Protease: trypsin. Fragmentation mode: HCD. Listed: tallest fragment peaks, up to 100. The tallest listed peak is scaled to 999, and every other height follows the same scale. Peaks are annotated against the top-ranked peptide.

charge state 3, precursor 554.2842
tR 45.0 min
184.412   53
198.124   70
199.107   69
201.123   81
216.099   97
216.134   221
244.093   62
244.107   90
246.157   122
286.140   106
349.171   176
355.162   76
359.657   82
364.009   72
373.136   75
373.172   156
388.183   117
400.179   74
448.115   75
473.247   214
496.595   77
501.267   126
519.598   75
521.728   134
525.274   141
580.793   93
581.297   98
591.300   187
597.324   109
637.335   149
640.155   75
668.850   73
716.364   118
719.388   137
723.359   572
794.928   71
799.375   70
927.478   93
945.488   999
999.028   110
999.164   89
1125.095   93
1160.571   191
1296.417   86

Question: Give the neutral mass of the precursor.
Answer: Taking the proton mass 1.00728 off the m/z and then multiplying by 3 gives 1659.831 Da.

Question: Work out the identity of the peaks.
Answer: [(198.124, "b2-H2O"), (199.107, "b2-NH3"), (201.123, "internal IS"), (216.099, "internal SQ"), (216.134, "b2"), (286.140, "b6-NH3++"), (349.171, "y3"), (355.162, "internal QPE"), (373.172, "internal GDIS"), (388.183, "b4"), (473.247, "y8++"), (501.267, "b5"), (525.274, "y14+++"), (580.793, "y10++"), (581.297, "y10++ isotope"), (591.300, "y5"), (597.324, "internal PEKIE"), (637.335, "y11++"), (719.388, "y6"), (723.359, "y13++"), (927.478, "y8-H2O"), (945.488, "y8"), (1160.571, "y10")]

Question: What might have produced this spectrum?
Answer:
  SKGDISQPEKIESDK	secure, 99%